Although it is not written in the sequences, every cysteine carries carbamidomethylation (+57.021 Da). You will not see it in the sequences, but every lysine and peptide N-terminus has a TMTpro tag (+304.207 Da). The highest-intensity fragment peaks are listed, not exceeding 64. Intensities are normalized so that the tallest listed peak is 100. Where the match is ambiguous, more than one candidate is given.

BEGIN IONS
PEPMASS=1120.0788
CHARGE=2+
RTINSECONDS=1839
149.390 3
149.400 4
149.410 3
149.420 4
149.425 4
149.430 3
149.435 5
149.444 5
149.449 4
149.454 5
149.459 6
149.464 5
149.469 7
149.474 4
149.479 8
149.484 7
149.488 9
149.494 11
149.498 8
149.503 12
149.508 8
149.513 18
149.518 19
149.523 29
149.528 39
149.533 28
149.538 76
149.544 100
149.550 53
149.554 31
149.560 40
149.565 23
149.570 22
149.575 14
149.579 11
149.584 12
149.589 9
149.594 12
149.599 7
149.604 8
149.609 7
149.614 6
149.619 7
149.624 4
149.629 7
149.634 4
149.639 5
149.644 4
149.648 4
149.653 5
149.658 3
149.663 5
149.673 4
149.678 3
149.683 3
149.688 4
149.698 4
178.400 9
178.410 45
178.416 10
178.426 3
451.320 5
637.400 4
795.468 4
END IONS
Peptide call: SYSASNNSTIDSAWK
P(correct): 45%
Alternatives: anything else, probability 55%
Neutral mass: 2238.143 Da
Peak assignments:
451.320 → y1
637.400 → y2
795.468 → y4

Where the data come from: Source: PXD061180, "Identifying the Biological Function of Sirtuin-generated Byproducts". This sample is of Homo sapiens origin. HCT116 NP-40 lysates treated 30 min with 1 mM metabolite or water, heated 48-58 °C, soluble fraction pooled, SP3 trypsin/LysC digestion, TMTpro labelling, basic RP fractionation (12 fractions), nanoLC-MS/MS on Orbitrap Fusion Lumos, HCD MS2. Experimental condition: strain: HCT116; material: cell lysate; extract: soluble fraction after 48-58 °C heat gradient; multiplexed treatments: water control, O-acetyl-ADP-ribose, ADP-ribose, nicotinamide, NAD, AMP (1 mM each). Digestion enzyme: trypsin. Spectra from Orbitrap Fusion Lumos, fragmentation method HCD.